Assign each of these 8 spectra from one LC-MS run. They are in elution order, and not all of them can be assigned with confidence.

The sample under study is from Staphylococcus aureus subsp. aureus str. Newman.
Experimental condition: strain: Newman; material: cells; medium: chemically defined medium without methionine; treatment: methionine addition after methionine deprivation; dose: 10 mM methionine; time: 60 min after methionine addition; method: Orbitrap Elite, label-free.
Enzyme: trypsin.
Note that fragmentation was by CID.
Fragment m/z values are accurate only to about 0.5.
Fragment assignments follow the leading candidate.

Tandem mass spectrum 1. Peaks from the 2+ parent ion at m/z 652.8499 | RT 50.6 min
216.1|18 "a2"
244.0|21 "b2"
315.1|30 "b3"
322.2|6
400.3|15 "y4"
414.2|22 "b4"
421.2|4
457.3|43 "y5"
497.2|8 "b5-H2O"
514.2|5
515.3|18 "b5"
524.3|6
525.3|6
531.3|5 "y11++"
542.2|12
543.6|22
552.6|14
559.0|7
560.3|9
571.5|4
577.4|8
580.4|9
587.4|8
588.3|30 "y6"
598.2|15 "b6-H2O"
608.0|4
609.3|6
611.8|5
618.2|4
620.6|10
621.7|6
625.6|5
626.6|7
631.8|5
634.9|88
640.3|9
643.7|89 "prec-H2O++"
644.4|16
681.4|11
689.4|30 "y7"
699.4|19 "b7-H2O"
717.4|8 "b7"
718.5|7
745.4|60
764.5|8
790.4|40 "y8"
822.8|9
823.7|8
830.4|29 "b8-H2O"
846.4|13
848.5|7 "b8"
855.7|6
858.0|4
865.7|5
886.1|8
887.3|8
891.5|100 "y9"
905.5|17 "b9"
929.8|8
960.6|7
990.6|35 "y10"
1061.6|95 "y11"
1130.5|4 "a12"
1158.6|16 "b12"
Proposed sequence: [Carbamidomethyl]-SVAVTTTMGPGVK (40%)

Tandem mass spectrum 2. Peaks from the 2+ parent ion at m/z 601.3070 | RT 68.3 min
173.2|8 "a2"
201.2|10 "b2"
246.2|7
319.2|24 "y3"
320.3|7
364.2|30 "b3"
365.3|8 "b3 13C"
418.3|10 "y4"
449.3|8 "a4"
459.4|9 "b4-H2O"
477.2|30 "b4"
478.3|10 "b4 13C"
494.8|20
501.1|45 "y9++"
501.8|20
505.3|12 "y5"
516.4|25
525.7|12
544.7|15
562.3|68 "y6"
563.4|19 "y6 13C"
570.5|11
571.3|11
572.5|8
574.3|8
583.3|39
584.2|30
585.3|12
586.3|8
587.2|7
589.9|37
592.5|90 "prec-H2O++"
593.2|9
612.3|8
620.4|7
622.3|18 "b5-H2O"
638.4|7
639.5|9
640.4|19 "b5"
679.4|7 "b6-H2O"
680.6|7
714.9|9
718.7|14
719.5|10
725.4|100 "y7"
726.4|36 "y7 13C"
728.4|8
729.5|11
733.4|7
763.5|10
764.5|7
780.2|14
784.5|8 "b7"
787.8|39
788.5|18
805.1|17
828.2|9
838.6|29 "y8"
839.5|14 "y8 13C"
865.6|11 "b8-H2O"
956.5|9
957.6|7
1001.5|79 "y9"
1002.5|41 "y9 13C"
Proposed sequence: SIYLYGSVN[Deamidated]GK (95%)

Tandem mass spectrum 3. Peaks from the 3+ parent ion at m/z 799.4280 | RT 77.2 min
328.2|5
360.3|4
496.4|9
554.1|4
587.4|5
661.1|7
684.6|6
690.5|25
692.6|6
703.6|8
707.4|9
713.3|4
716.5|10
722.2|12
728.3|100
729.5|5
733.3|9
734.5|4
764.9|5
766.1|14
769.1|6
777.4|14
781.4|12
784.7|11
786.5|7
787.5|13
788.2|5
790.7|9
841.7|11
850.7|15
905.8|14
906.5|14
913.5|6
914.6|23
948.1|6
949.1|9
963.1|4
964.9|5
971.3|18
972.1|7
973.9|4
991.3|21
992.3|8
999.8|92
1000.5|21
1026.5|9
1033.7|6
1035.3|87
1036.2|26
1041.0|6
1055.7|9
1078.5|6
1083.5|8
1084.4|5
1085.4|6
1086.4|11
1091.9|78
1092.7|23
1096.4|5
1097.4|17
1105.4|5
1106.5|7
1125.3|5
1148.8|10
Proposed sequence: unknown

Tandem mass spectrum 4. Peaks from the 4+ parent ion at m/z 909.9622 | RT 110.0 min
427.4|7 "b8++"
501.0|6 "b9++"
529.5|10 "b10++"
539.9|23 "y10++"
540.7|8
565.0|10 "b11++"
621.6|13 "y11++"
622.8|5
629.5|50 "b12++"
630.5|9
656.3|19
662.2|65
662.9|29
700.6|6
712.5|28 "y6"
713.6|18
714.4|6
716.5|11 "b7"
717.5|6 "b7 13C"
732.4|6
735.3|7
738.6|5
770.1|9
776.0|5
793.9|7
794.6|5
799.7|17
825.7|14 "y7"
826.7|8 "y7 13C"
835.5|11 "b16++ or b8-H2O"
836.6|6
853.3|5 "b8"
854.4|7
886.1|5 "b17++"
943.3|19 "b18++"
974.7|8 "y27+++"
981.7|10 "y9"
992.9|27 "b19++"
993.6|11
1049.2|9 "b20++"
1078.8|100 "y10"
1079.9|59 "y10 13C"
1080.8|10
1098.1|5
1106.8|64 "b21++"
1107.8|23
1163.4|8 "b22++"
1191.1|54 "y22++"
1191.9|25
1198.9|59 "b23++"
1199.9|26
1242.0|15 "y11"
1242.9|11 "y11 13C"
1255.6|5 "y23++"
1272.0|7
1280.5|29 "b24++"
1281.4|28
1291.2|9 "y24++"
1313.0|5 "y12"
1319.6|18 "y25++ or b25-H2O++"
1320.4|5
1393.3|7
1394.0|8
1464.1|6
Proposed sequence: M[Oxidation]FS[Dehydrated]PSPAHFGAEPNSNTNVIDLAYPGVLPVVNKR (35%) or M[Oxidation]FSPS[Dehydrated]PAHFGAEPNSNTNVIDLAYPGVLPVVNKR (35%) or M[Oxidation]FSPSPAHFGAE[Dehydrated]PNSNTNVIDLAYPGVLPVVNKR (10%)
These differ only in where the modification sits.

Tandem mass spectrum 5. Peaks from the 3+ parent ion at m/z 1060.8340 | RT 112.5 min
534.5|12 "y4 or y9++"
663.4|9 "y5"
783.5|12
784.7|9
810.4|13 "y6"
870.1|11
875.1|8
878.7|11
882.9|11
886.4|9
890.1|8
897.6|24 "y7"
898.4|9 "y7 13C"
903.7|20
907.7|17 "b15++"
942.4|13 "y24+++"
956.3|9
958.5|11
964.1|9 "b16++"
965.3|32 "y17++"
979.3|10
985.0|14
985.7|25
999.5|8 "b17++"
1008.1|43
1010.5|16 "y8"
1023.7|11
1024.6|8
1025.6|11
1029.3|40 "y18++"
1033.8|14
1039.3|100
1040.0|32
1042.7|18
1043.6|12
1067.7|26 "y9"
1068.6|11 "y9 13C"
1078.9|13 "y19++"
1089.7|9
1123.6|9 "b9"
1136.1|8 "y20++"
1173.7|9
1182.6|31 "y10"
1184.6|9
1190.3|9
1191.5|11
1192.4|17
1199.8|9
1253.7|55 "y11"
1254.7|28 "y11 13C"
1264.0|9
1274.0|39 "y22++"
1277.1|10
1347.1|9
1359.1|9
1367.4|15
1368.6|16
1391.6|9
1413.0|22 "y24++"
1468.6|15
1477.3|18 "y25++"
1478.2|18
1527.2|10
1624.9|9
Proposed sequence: LIEDYM[Oxidation]QDVKGDENFIADGLSFEQMKK at M+1 (98%)

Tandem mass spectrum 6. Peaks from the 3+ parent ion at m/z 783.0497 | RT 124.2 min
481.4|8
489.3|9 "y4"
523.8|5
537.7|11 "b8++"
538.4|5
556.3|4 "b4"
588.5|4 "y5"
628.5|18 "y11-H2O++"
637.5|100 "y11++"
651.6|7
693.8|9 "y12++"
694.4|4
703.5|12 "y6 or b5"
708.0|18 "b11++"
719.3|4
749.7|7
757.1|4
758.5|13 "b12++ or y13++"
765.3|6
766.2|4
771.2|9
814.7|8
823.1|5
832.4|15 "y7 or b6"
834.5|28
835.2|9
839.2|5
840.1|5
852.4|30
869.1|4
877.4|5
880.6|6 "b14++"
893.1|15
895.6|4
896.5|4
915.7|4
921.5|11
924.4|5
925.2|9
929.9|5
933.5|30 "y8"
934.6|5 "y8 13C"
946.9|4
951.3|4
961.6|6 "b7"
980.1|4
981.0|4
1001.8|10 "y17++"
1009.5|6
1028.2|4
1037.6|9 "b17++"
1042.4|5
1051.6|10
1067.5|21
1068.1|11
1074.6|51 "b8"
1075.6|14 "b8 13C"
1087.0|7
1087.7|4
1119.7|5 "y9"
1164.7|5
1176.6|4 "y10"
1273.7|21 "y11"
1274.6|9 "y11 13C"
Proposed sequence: [Carbamidomethyl]-C[Carbamidomethyl]KPIFEELPGWTEDVTNVR (55%) or C[Carbamidomethyl]K[Carbamidomethyl]PIFEELPGWTEDVTNVR (15%)
These differ only in where the modification sits.

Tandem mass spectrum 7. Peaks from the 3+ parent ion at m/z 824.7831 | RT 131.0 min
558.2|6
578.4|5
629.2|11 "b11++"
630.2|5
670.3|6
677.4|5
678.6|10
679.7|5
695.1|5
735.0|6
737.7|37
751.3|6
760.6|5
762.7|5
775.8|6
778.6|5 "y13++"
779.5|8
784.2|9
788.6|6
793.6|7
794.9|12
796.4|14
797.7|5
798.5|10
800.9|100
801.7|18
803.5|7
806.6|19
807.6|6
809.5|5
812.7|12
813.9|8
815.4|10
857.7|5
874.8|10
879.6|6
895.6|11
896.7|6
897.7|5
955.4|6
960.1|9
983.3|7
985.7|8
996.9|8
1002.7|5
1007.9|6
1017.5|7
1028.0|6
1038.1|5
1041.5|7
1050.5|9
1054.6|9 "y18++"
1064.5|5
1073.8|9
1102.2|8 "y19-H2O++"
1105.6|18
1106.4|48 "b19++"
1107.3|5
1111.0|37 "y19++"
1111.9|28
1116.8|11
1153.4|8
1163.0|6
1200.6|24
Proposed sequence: HILDNHDALLN[Deamidated]VIKEELNEIK at M+1 (35%) or HILDNHDALLNVIKEELNEIK at M+2 (35%) or HILDNHDALLNVIKEELN[Deamidated]EIK at M+1 (10%) or HILDN[Deamidated]HDALLNVIKEELNEIK at M+1 (10%)
A deamidated peptide is hard to tell from a heavier isotope of the unmodified one.

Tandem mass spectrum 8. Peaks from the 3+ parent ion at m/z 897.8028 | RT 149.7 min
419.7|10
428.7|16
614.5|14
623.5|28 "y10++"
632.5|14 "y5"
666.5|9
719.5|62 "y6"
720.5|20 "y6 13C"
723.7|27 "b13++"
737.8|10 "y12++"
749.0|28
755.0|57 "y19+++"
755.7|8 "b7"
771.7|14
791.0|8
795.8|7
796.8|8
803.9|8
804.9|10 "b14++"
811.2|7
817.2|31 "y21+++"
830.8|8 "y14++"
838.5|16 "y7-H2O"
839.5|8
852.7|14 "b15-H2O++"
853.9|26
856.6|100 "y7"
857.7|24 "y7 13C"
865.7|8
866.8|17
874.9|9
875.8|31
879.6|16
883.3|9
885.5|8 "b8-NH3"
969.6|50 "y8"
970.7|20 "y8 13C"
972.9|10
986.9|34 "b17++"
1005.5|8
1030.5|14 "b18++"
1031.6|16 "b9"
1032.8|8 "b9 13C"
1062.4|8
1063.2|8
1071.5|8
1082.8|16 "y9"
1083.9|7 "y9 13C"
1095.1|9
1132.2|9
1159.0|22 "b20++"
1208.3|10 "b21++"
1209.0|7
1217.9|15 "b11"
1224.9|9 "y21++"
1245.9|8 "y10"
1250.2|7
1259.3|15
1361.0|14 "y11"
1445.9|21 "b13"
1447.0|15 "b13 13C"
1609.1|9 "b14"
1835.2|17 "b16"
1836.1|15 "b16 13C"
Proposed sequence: IEADLRGFESVIDYLLHSQEVTR at M+1 (99%)